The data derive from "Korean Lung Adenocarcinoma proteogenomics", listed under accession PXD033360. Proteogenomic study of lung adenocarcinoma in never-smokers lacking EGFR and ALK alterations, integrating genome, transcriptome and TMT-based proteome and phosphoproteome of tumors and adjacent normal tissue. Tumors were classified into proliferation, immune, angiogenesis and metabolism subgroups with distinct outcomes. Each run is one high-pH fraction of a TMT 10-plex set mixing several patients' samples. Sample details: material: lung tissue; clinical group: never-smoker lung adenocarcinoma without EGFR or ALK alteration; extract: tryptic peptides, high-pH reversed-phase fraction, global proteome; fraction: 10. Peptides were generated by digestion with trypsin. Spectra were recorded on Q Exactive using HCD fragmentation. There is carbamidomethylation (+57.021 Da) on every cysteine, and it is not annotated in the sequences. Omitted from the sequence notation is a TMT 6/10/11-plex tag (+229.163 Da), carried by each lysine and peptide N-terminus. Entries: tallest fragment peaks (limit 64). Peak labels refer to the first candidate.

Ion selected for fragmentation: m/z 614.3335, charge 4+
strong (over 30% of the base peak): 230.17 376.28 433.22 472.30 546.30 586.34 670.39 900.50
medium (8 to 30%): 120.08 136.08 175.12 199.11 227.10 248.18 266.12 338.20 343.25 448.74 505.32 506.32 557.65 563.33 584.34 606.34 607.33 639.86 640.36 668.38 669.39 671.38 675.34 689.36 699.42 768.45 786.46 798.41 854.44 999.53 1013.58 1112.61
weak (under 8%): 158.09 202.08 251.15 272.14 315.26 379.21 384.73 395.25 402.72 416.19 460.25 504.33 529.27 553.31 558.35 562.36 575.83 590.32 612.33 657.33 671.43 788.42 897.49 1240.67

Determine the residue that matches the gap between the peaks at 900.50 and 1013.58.
The peaks are 113.08 apart, matching leucine or isoleucine (L/I) with residue mass 113.08.

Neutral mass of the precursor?
Evaluating 4 × (m/z − 1.00728) gives 2453.305 Da.

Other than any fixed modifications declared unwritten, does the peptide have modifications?
Yes, the following: oxidation on M12.

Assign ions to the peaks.
- 175.12: y(1)
- 433.22: y(4)
- 546.30: y(5)
- 675.34: y(6)
- 788.42: y(7)
- 343.25: b(1)
- 472.30: b(2)
- 586.34: b(3)
- 699.42: b(4)
- 786.46: b(5)
- 900.50: b(6)
- 1013.58: b(7)
- 575.83: b(8)²⁺
- 639.86: b(9)²⁺
- 158.09: y(1)-NH3
- 272.14: y(2)-NH3
- 416.19: y(4)-NH3
- 529.27: y(5)-NH3
- 657.33: y(6)-H2O
- 999.53: y(9)-CH4SO
- 1112.61: y(10)-CH4SO
- 1240.67: y(11)-CH4SO
- 768.45: b(5)-H2O
- 315.26: a(1)
- 558.35: a(3)
- 671.43: a(4)
- 202.08: internal SN
- 251.15: internal LH
- 266.12: internal HQ
- 379.21: internal LHQ
- 230.17: cleaved tag
- 640.36: b(9)²⁺ iso1

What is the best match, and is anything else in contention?
IENLSNLHQLQM(ox)LELGSNR, probability 90%

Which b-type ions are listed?
b1, b2, b3, b4, b5, b6, b7, b8 and b9.

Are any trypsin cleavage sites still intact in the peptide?
Count: 0.